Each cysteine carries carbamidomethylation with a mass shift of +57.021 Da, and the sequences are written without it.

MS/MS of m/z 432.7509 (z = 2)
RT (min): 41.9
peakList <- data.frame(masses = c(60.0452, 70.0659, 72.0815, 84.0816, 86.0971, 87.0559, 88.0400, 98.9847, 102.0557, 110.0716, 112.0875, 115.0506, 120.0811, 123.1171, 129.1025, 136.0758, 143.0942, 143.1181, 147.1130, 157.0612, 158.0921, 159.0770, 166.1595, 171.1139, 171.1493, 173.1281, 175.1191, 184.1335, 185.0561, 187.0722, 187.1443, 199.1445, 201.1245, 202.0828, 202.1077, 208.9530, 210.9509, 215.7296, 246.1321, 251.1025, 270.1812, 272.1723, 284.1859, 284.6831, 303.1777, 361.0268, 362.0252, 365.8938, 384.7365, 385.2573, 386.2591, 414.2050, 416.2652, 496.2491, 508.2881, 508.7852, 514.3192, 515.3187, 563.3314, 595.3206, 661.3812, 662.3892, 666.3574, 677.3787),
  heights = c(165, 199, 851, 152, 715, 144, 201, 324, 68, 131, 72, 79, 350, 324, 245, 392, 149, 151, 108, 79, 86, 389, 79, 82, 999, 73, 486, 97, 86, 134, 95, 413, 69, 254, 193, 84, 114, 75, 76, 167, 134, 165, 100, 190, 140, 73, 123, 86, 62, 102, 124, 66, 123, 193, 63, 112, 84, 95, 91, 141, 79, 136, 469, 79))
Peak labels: y1 +R 175.1191; y4 +SFS 496.2491; y5 +V 595.3206; y6 +A 666.3574; b2 +VV 199.1445; b3 +A 270.1812; y1-NH3 158.0921; a2 171.1493; immonium S 60.0452; immonium V 72.0815; immonium R-NH3 112.0875; immonium F 120.0811
Interpretation: VVAVSFSR (95%)
Modified residues: none; Chemical formula: C39H65N11O11; Calculated monoisotopic mass: 863.4865 Da; Bond coverage: 4 of 7; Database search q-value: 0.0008; From protein: Autophagy-related protein 18 (Atg18, D7G577); Species: Ectocarpus siliculosus; Precursor neutral mass: 863.487 Da

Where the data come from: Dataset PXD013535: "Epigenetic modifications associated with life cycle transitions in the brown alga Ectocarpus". Sample from Ectocarpus siliculosus. Recorded for this sample: strain: Ec32; material: histones from isolated nuclei; extract: acid-extracted histones, SDS-PAGE gel band, protease digest. Enzyme: trypsin. Spectra were acquired by HCD fragmentation; the instrument was Q Exactive HF-X.